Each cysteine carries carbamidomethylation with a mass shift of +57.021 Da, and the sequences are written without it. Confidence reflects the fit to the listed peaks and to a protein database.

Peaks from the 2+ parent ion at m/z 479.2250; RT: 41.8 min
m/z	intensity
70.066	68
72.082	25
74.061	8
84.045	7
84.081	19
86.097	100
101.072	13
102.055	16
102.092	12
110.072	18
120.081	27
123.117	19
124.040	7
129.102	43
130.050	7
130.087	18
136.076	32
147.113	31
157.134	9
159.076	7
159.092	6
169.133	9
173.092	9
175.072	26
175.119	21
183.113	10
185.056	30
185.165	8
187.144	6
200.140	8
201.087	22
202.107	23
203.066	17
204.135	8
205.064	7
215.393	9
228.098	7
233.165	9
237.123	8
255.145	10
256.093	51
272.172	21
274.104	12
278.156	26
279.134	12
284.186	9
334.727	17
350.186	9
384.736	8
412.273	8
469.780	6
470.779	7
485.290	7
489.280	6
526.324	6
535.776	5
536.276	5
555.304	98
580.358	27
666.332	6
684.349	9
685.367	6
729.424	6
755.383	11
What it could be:
1) DSAEPWPR (almost certain, 99%)
Share of listed intensity explained: 39%; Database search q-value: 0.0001; From protein: Ascorbate peroxidase (APX, D7FZA8)
Peak annotations:
70.066,imm P
84.045,imm E-H2O
102.055,imm E
159.092,imm W
175.072,a2
175.119,y1
185.056,b2-H2O
203.066,b2
255.145,y2-NH3
256.093,b3-H2O
272.172,y2
274.104,b3
278.156,y4²⁺
555.304,y4
666.332,y5-H2O
684.349,y5
755.383,y6

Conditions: Sample from Ectocarpus siliculosus. Recorded for this sample: strain: Ec32; material: histones from isolated nuclei; extract: acid-extracted histones, SDS-PAGE gel band, protease digest. Enzymatic digestion was performed using trypsin. Fragmentation by HCD; spectra measured on Q Exactive HF-X.